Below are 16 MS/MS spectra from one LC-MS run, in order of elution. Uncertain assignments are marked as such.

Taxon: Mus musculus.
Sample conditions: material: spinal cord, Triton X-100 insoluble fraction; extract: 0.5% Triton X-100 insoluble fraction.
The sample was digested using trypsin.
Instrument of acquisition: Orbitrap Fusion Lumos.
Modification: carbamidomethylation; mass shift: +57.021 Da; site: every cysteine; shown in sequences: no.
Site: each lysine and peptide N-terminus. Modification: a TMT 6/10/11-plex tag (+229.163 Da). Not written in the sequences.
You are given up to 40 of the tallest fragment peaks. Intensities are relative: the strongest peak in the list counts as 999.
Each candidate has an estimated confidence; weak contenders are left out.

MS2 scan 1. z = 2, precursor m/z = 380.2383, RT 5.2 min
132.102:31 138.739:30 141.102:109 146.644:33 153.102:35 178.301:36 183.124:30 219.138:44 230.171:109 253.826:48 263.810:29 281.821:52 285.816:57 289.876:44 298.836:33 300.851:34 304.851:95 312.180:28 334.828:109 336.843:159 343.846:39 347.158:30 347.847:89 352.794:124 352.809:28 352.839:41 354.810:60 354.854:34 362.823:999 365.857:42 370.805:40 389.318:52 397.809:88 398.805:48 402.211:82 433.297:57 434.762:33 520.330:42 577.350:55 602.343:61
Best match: not identified
Precursor neutral mass: 758.462 Da

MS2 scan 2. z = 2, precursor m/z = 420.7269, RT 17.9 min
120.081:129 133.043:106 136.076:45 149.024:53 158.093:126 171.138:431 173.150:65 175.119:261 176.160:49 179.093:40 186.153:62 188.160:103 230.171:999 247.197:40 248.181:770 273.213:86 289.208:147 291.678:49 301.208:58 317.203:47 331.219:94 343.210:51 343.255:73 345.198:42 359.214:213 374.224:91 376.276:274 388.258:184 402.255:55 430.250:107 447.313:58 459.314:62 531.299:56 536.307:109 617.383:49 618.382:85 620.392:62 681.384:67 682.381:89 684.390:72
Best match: unknown
Precursor neutral mass: 839.439 Da

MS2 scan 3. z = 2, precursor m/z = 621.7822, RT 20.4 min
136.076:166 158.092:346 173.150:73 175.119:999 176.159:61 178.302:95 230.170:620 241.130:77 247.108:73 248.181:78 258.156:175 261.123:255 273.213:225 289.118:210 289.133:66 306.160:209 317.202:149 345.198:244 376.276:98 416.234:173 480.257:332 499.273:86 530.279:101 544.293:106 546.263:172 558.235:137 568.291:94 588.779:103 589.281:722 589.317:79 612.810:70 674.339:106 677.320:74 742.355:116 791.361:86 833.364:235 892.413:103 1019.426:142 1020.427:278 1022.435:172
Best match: none found
Precursor neutral mass: 1241.550 Da

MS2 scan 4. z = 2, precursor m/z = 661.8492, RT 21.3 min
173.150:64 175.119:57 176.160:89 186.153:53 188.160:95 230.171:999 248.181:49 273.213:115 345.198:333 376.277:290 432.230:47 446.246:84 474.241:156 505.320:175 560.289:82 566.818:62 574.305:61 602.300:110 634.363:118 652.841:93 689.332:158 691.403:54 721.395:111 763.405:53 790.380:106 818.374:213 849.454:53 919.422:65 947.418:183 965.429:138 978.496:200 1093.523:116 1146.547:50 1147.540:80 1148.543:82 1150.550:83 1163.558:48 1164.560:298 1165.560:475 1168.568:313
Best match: DEQSEEK (0.75); else DSQEEEK (0.15)
The fragments do not clearly separate these candidates.
Precursor neutral mass: 1321.684 Da
Annotation (best match): 230.171 = tag ion; 345.198 = b1; 376.277 = y1; 446.246 = a2; 474.241 = b2; 505.320 = y2; 574.305 = a3; 602.300 = b3; 634.363 = y3; 652.841 = parent-H2O^2+; 689.332 = b4; 721.395 = y4; 790.380 = a5; 818.374 = b5; 849.454 = y5; 919.422 = a6; 947.418 = b6; 978.496 = y6

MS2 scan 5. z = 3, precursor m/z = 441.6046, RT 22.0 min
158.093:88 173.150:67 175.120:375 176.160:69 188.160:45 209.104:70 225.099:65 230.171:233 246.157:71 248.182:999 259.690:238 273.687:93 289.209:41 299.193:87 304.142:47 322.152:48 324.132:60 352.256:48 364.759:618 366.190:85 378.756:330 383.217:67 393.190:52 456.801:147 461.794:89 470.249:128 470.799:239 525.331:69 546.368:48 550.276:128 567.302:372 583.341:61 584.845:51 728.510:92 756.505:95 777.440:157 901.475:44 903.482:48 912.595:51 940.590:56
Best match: RLDAVRHAR (0.40); else other (0.60)
Precursor neutral mass: 1321.792 Da
Annotation: 158.093 = y1-NH3; 175.120 = y1; 230.171 = tag ion; 246.157 = y2; 366.190 = y3-NH3; 383.217 = y3; 461.794 = b6-H2O^2+; 470.799 = b6^2+; 912.595 = a6; 940.590 = b6

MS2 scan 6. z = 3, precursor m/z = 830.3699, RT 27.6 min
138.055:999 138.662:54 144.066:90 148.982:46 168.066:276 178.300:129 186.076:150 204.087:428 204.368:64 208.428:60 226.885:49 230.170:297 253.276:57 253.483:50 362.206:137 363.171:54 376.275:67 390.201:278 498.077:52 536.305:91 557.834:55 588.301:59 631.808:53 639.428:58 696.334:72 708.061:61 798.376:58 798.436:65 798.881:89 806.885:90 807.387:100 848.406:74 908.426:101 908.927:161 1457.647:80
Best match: none found
Precursor neutral mass: 2488.088 Da

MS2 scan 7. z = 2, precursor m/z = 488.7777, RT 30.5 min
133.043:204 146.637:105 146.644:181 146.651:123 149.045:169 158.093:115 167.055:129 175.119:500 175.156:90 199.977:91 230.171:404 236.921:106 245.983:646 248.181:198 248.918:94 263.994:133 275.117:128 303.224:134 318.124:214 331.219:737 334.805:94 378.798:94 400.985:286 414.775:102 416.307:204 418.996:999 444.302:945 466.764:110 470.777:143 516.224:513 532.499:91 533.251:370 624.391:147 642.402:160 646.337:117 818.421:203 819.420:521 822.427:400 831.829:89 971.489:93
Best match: unidentified
Precursor neutral mass: 975.541 Da

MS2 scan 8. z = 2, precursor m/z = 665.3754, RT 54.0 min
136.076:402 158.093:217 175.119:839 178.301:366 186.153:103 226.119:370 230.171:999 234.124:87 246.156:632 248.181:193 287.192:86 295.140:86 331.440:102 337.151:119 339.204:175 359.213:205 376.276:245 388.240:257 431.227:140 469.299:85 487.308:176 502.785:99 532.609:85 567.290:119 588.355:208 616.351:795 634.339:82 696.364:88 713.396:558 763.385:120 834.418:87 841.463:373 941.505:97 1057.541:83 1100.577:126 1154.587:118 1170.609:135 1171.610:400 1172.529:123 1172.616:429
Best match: none found
Precursor neutral mass: 1328.736 Da
A peptide near this m/z would explain some peaks: GTVEPQLEAR [z=2] - 175.119 = y1; 246.156 = y2; 388.240 = b2; 487.308 = b3; 616.351 = b4; 713.396 = y6; 841.463 = b6; 941.505 = y8

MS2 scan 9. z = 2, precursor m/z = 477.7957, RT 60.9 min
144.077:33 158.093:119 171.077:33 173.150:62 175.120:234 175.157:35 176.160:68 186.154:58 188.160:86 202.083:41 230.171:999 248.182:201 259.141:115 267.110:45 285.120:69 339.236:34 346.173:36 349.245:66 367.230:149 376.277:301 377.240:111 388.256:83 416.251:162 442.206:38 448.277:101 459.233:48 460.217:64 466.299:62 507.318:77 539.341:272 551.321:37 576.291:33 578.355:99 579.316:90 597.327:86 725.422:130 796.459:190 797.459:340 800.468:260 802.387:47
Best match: no confident match
Precursor neutral mass: 953.577 Da

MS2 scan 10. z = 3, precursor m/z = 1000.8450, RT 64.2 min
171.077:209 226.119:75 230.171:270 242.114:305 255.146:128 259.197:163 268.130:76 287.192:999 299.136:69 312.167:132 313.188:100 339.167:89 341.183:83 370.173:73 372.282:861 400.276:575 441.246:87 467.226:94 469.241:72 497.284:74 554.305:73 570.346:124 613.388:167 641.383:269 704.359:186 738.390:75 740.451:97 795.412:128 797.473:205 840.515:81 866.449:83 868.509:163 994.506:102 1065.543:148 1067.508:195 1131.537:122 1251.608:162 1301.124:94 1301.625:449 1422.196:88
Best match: unidentified
Precursor neutral mass: 2999.513 Da

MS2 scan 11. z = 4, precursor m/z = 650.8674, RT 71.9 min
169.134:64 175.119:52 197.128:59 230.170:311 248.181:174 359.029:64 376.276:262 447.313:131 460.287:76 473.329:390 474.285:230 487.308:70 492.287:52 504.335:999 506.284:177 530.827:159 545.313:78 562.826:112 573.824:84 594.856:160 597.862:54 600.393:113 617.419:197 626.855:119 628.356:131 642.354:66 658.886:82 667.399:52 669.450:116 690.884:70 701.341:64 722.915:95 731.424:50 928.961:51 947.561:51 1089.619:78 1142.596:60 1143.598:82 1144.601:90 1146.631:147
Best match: no peptide assigned
Precursor neutral mass: 2599.440 Da

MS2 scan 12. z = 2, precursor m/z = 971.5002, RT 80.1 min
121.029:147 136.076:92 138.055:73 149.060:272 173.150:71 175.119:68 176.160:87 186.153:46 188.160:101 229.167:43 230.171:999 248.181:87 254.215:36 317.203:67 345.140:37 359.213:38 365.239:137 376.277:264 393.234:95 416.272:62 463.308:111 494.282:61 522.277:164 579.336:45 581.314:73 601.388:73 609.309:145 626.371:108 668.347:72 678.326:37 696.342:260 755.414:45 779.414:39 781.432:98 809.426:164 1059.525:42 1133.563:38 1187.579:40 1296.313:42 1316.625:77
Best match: YESSLYSQEYSK (0.90)
Precursor neutral mass: 1940.986 Da
Annotation: 136.076 = Imm-Y; 230.171 = tag ion; 345.140 = internal SQE; 365.239 = a1; 376.277 = y1; 393.234 = b1; 463.308 = y2; 494.282 = a2; 522.277 = b2; 581.314 = a3; 609.309 = b3; 626.371 = y3; 668.347 = a4; 678.326 = b4-H2O; 696.342 = b4; 755.414 = y4; 781.432 = a5; 809.426 = b5; 1059.525 = b7; 1133.563 = y7; 1187.579 = b8; 1316.625 = b9

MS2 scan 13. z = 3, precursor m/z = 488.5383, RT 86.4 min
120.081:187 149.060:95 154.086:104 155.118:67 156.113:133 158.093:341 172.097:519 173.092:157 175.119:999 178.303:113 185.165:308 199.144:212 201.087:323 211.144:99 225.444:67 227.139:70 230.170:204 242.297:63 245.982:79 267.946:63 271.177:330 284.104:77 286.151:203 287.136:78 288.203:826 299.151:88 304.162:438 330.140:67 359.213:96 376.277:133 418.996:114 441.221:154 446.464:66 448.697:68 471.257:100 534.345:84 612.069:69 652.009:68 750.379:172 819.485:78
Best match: unidentified
Precursor neutral mass: 1462.593 Da

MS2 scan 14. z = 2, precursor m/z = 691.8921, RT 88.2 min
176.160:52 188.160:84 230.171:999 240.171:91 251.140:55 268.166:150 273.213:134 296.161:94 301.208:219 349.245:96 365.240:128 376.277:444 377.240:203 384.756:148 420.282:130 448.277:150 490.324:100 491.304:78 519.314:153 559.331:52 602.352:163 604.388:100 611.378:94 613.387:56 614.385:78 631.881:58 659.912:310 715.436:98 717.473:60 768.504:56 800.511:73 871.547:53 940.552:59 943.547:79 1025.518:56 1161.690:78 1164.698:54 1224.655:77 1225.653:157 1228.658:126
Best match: unassigned
Precursor neutral mass: 1381.770 Da

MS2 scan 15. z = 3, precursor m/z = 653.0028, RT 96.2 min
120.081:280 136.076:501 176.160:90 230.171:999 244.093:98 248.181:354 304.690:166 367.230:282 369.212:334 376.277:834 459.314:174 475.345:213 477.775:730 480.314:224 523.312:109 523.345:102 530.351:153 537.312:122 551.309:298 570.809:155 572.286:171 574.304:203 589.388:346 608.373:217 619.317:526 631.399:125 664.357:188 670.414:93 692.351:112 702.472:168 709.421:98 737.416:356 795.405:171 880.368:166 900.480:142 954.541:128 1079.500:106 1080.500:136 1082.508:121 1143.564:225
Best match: unknown
Precursor neutral mass: 1955.987 Da
A peptide near this m/z would explain some peaks: HLQEYQDLLNVK [z=3] - 376.277 = y1; 475.345 = y2; 480.314 = b2; 589.388 = y3; 608.373 = b3; 702.472 = y4; 737.416 = b4; 900.480 = b5; 1143.564 = b7

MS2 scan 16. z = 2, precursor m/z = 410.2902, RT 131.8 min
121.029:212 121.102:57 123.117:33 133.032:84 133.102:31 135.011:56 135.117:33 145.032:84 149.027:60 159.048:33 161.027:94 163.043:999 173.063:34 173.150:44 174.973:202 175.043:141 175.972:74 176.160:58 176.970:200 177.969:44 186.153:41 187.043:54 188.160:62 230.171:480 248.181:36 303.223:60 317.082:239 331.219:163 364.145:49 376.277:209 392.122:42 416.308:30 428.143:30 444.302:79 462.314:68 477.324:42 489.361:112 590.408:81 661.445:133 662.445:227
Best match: unassigned
Precursor neutral mass: 818.566 Da